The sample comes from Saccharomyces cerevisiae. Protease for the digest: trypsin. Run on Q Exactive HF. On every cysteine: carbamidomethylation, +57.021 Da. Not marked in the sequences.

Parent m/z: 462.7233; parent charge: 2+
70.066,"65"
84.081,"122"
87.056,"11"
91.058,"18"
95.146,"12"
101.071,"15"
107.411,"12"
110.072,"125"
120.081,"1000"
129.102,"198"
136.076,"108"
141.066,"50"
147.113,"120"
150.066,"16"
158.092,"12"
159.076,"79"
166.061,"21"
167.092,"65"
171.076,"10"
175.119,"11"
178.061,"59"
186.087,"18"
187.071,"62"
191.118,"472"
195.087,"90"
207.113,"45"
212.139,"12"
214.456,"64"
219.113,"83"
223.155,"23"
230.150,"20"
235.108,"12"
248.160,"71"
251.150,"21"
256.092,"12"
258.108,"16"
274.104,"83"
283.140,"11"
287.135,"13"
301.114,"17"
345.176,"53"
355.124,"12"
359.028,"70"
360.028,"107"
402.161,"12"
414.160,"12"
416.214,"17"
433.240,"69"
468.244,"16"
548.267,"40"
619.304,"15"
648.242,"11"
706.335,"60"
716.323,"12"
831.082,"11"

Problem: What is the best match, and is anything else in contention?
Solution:
  AFSADANTK (very strong)

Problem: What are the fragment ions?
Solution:
- 84.081: immonium K-NH3
- 87.056: immonium N
- 120.081: immonium F
- 129.102: y1-H2O
- 141.066: int. SA-H2O
- 147.113: y1
- 158.092: int. AN-CO
- 159.076: int. SA
- 186.087: int. AN
- 187.071: int. AD
- 191.118: a2
- 207.113: int. FS-CO
- 219.113: b2
- 230.150: y2-H2O
- 235.108: int. FS
- 248.160: y2
- 256.092: int. SAD-H2O
- 258.108: int. ADA
- 274.104: int. SAD
- 287.135: int. ANT
- 301.114: int. DAN
- 345.176: y3-NH3
- 402.161: int. DANT
- 416.214: y4-NH3
- 433.240: y4
- 548.267: y5
- 619.304: y6
- 706.335: y7

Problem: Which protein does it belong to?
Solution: Phosphoglycerate kinase (PGK1, P00560), residues 289 to 297.

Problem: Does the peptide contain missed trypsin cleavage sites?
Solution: No missed sites.